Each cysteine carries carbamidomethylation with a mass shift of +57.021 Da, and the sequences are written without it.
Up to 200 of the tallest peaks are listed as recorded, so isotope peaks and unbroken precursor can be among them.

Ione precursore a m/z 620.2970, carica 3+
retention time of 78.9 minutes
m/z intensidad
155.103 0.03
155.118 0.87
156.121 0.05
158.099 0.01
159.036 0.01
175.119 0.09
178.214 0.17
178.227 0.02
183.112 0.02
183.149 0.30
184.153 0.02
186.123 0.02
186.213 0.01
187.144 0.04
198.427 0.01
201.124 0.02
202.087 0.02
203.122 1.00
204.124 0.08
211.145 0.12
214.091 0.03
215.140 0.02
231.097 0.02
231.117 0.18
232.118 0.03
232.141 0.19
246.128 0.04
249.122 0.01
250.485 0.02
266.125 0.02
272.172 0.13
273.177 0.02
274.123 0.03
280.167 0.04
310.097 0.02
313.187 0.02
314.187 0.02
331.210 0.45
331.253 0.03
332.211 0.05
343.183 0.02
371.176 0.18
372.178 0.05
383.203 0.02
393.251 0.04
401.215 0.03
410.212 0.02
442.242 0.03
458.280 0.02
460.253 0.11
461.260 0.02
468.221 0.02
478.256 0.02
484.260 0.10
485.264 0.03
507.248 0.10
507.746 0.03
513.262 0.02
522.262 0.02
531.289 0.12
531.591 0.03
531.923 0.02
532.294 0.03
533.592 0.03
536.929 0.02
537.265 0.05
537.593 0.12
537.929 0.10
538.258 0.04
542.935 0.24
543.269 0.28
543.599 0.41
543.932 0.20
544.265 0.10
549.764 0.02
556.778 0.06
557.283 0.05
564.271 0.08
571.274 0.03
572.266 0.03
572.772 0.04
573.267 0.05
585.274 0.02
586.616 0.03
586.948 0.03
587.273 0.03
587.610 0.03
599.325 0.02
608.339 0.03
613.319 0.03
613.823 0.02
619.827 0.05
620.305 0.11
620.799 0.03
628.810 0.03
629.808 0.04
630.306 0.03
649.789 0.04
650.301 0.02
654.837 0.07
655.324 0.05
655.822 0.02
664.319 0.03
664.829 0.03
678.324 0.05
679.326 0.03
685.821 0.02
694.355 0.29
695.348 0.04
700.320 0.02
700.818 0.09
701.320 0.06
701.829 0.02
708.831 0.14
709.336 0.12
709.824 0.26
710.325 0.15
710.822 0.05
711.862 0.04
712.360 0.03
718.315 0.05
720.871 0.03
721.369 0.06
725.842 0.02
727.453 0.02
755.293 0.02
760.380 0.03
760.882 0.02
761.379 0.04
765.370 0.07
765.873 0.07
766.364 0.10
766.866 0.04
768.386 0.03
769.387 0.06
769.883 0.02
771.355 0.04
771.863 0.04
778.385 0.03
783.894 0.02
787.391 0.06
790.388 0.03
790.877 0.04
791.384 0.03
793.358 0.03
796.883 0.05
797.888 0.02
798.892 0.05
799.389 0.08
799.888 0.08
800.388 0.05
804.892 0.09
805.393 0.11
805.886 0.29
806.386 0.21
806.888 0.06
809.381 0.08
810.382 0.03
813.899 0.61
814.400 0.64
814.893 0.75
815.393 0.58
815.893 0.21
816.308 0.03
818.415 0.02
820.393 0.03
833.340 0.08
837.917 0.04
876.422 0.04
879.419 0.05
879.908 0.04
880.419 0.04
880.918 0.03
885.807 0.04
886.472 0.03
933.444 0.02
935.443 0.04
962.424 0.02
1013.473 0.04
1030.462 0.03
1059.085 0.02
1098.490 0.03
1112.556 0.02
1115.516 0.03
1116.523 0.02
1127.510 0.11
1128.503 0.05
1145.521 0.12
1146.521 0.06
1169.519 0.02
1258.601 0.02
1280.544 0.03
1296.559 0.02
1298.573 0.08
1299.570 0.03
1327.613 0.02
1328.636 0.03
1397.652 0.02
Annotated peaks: 175.119 [y1 +R], 232.141 [y2 +G], 331.210 [y3 +V], 460.253 [y4 +E], 531.289 [y5 +A], 694.355 [y6 +Y], 833.340 [y7 +D[+23.9581]], 1145.521 [y10 +PSK], 573.267 [y10 2+], 1258.601 [y11 +L], 629.808 [y11 2+], 709.824 [y12 2+ +C], 766.364 [y13 2+ +I], 814.893 [y14 2+ +P], 543.599 [y14 3+], 587.273 [y15 3+ +M], 231.117 [b2 +VM], 700.320 [b12 2+], 314.187 [y3-NH3], 442.242 [y4-H2O], 816.308 [y7-NH3], 1030.462 [y9-H2O], 1127.510 [y10-H2O], 700.818 [y12-H2O 2+], 805.886 [y14-H2O 2+], 203.122 [a2], 183.149 [int(PI-CO)], 211.145 [int(PI)], 246.128 [int(IC-CO)], 274.123 [int(IC)], 313.187 [int(PSK)], 371.176 [int(PIC)], 484.260 [int(PICL)], 184.153 [int(PI-CO) iso1], 204.124 [a2 iso1], 232.118 [b2 iso1], 332.211 [y3 iso1], 372.178 [int(PIC) iso1], 461.260 [y4 iso1], 485.264 [int(PICL) iso1], 532.294 [y5 iso1], 543.932 [y14 3+ iso1], 544.265 [y14 3+ iso2], 587.610 [y15 3+ iso1], 630.306 [y11 2+ iso1], 701.320 [y12-H2O 2+ iso1], 710.325 [y12 2+ iso1], 710.822 [y12 2+ iso2], 766.866 [y13 2+ iso1], 806.386 [y14-H2O 2+ iso1], 806.888 [y14-H2O 2+ iso2], 815.393 [y14 2+ iso1], 815.893 [y14 2+ iso2], 1128.503 [y10-H2O iso1], 1146.521 [y10 iso1]
Top hit: VMPICLPSKDYAEVGR plus an aluminium ion in place of three protons (+23.958 Da), site not determined [very likely, 90%]
Neutral mass: 1857.869 Da

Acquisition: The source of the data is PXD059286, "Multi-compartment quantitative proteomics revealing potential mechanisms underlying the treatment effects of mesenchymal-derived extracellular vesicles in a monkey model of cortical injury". Source species: Macaca mulatta. Sample conditions: material: depleted plasma; health: cortical injury of primary motor cortex; time: 14 days after injury (before second infusion). Digestion: trypsin. These are HCD spectra acquired on Orbitrap Fusion Lumos.